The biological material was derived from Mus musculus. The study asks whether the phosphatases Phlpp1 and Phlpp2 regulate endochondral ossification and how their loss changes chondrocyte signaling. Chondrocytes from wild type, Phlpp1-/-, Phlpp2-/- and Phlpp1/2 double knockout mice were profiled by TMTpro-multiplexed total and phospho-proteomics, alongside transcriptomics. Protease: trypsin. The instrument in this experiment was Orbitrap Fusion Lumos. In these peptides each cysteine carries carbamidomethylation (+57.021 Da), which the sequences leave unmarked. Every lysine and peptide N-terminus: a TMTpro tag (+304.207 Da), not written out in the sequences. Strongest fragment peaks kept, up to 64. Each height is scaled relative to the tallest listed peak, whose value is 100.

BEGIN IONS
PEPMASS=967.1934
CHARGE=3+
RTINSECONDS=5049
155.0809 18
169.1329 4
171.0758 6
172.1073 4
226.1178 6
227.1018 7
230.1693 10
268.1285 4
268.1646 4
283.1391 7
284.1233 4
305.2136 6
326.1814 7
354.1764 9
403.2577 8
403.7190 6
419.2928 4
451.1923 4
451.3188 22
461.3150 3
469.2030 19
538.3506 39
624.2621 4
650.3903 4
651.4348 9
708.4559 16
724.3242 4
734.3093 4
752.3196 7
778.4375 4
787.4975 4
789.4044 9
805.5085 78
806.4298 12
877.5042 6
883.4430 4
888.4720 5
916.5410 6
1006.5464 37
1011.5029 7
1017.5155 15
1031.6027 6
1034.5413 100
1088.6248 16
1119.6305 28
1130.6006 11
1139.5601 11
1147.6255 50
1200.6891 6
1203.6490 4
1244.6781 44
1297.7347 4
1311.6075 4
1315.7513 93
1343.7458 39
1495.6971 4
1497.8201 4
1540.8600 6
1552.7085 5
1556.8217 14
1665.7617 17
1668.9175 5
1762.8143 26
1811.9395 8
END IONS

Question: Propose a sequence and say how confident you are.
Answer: RESEVELPVPGAGADGPEPGLSK, 99%

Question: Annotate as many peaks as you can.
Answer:
  155.08 internal PG
  226.12 internal PGA
  227.10 internal PE
  268.16 internal PGL
  283.14 internal PGAG
  284.12 internal GPE
  305.21 whole tag
  354.18 internal PGAGA
  403.26 y5++
  403.72 b4++
  451.32 y1
  461.32 b1
  469.20 internal PGAGAD
  538.35 y2
  651.43 y3
  708.46 y4
  778.44 a4
  787.50 y5-H2O
  789.40 b4-NH3
  805.51 y5
  806.43 b4
  888.47 b5-NH3
  916.54 y6-H2O
  1006.55 a6
  1017.52 b6-NH3
  1031.60 y7
  1034.54 b6
  1088.62 y8
  1119.63 a7
  1130.60 b7-NH3
  1147.63 b7
  1203.65 y9
  1244.68 b8
  1315.75 a9
  1343.75 b9
  1497.82 b11
  1556.82 y14
  1811.94 b15